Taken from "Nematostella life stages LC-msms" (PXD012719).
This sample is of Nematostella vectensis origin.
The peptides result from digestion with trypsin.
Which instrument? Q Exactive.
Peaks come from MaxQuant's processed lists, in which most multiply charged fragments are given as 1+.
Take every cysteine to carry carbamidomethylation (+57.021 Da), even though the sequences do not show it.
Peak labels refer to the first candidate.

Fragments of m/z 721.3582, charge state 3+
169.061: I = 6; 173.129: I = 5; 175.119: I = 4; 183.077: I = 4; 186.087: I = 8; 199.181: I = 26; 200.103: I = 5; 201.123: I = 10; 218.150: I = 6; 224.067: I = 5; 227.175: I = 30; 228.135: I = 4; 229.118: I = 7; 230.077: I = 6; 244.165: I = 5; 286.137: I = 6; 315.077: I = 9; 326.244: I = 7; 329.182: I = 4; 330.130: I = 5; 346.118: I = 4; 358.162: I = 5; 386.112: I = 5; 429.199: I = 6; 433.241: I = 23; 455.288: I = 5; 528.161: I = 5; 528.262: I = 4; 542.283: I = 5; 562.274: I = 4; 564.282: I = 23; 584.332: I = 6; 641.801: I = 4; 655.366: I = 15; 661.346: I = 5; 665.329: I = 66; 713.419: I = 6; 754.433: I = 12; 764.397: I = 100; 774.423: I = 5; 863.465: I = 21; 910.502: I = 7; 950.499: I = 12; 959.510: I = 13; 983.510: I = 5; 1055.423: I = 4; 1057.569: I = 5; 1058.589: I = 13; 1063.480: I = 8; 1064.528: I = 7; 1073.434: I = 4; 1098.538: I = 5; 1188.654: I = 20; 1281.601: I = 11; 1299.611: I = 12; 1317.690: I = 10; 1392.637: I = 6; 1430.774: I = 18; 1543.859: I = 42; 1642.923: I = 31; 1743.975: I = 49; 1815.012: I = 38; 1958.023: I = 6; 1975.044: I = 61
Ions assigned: y2 +AK 218.150; y4 +SQ 433.241; y5 +M 564.282; y6 +T 665.329; y7 +V 764.397; y8 +V 863.465; y9 +S 950.499; b2 +LL 227.175; b3 +V 326.244; b4 +E 455.288; b5 +E 584.332; b6 +A 655.366; b7 +V 754.433; b9 +ND 983.510; b10 +D 1098.538; b12 +NS 1299.611; y2-NH3 201.123; y3-NH3 329.182; b12-H2O 1281.601; a2 199.181; internal-QA 200.103; internal-VE 229.118; internal-ND 230.077; internal-EEA 330.130; internal-VEE 358.162; internal-VEEA 429.199
Candidate: LLVEEAVNDDNSVVTMSQAK - 0.99
Mass error: -2.1 ppm
Backbone bonds with an ion: 15 of 19
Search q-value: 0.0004
Protein: vesicle-fusing ATPase (NEMVEDRAFT_v1g190325, A7SJ61)
Species: Nematostella vectensis
Neutral mass: 2161.053 Da